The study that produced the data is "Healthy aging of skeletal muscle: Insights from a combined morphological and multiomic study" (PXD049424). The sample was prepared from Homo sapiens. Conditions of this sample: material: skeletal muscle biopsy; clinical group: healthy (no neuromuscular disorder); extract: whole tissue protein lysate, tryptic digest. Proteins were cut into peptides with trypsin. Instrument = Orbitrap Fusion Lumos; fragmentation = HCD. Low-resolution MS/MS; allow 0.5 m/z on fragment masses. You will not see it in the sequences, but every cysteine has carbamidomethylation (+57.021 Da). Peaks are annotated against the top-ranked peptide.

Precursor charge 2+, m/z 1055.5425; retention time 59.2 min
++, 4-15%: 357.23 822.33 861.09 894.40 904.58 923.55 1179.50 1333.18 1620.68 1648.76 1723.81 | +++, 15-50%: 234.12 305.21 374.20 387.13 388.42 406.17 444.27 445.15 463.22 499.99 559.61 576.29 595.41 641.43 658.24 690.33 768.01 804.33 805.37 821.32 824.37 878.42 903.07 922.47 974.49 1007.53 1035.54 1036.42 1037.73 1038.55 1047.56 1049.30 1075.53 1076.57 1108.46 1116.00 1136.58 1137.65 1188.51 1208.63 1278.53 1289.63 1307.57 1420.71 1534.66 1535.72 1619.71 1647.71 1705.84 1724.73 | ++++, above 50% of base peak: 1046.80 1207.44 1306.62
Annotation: 234.12 is y(2); 305.21 is y(3); 406.17 is y(4); 463.22 is y(5); 576.29 is y(6); 690.33 is y(7); 974.49 is y(10); 1075.53 is y(11); 1188.51 is y(12); 1289.63 is y(13); 1723.81 is y(17); 387.13 is b(3); 658.24 is b(6); 821.32 is b(7); 922.47 is b(8); 1035.54 is b(9); 1136.58 is b(10); 1207.44 is b(11); 1306.62 is b(12); 1420.71 is b(13); 1534.66 is b(14); 768.01 is b(14) 2+; 1647.71 is b(15); 824.37 is b(15) 2+; 445.15 is y(5)-H2O; 1705.84 is y(17)-H2O; 894.40 is a(8); 1007.53 is a(9); 804.33 is b(7)-NH3 or y(8); 1046.80 is precursor-H2O 2+; 822.33 is b(7) isotope; 923.55 is b(8) isotope; 1036.42 is b(9) isotope; 1137.65 is b(10) isotope; 1208.63 is b(11) isotope; 1307.57 is b(12) isotope; 1535.72 is b(14) isotope; 1648.76 is b(15) isotope; 1724.73 is y(17) isotope
Possible sequences:
1. [Formyl]-RSDTGLYTITAVNNLGTASK (80%)
2. RS[Formyl]DTGLYTITAVNNLGTASK (5%)
3. other (15%)
Organism: Homo sapiens